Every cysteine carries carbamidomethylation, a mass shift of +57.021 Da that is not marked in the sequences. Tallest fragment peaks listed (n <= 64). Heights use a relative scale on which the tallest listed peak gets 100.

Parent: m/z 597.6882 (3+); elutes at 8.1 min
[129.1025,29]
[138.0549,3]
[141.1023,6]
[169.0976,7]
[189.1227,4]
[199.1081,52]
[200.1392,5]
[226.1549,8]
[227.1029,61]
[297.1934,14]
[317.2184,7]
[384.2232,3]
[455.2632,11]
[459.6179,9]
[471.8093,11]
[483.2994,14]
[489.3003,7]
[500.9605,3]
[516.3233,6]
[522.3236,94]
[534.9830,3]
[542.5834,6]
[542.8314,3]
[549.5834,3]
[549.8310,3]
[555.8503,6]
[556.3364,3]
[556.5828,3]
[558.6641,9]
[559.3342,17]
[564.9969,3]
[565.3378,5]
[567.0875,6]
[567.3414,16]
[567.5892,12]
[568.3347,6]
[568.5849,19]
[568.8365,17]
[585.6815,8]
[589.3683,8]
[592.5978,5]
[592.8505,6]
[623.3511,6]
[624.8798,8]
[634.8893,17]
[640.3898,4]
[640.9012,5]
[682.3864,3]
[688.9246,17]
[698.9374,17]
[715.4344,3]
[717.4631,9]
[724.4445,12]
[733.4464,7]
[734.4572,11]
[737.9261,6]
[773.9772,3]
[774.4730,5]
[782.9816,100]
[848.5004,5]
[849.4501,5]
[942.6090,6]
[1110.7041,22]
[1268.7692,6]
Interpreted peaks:
* 189.1227 = y2 +AV
* 317.2184 = y3 +K
* 589.3683 = y6 +GSK
* 717.4631 = y7 +K
* 942.6090 = y9 +PK
* 471.8093 = y9^2
* 1110.7041 = y11 +PA
* 555.8503 = y11^2
* 1268.7692 = y13 +SA
* 634.8893 = y13^2
* 698.9374 = y14^2 +K
* 734.4572 = y15^2 +A
* 782.9816 = y16^2 +P
* 522.3236 = y16^3
* 565.3378 = y17^3 +E
* 227.1029 = b2 +PE
* 849.4501 = b9
* 737.9261 = b15^2
* 773.9772 = y16-H2O^2
* 774.4730 = y16-NH3^2
* 592.8505 = b12-H2O^2
* 199.1081 = a2
* 141.1023 = int(PA-CO)
* 169.0976 = int(PA)
* 200.1392 = int(AK)
* 226.1549 = int(PK)
* 297.1934 = int(PAK)
* 384.2232 = int(PAKS)
* 455.2632 = int(PAKSA)
Rank 1: PEPAKSAPAPKKGSKKAV - 0.99
Mods: none
Formula: C80H139N23O23
Theoretical neutral mass: 1790.0414 Da
Precursor error: +0.8 ppm
Intensity explained: 65%
Neutral mass: 1790.043 Da
Residues the ladder does not order: S6-A7, P8-A9, P10-K11, G13-K15, A17-V18

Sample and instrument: The biological material was derived from Homo sapiens. For these spectra the fragmentation method was HCD.